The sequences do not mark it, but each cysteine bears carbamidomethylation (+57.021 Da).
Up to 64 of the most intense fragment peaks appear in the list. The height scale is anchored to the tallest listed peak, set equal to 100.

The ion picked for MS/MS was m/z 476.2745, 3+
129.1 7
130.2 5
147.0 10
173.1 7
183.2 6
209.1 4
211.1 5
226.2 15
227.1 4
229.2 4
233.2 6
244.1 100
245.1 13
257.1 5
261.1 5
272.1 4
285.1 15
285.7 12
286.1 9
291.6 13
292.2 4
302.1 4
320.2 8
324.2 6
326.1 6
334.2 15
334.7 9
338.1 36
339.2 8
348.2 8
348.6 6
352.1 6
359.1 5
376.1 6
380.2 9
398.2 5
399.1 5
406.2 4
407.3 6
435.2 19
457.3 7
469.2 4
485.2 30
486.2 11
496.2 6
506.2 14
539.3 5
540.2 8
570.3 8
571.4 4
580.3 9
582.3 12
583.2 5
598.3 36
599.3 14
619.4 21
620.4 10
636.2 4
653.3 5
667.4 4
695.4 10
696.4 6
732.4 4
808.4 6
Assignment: SIHFLPIIFDPK
Assignment confidence: 0.99
Chemical formula: C71H107N15O16
Calculated mass: 1425.8020 Da
Precursor mass error: -0.2 ppm
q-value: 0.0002
Source protein: Uncharacterized protein (Tery_3052, Q10ZX4)
Species: Trichodesmium erythraeum
Precursor neutral mass: 1425.802 Da
Annotation: {"y1": 147.0, "y2": 244.1, "y3": 359.1, "y4": 506.2, "y5": 619.4, "y6": 732.4, "b3": 338.1, "b4": 485.2, "b5": 598.3, "b6": 695.4, "b6++": 348.2, "b7": 808.4, "y2-H2O": 226.2, "b3-H2O": 320.2, "b5-H2O": 580.3, "a2": 173.1, "a5": 570.3, "b4 iso1": 486.2, "b5 iso1": 599.3, "y5 iso1": 620.4}

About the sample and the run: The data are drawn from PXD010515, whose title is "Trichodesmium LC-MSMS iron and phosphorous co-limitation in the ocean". Organism: Trichodesmium erythraeum IMS101. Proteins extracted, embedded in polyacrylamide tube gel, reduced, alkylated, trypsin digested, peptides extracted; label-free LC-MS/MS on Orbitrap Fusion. Protease for the digest: trypsin. Spectra from Orbitrap Fusion. Fragment masses are of low resolution, good to about 0.5 m/z.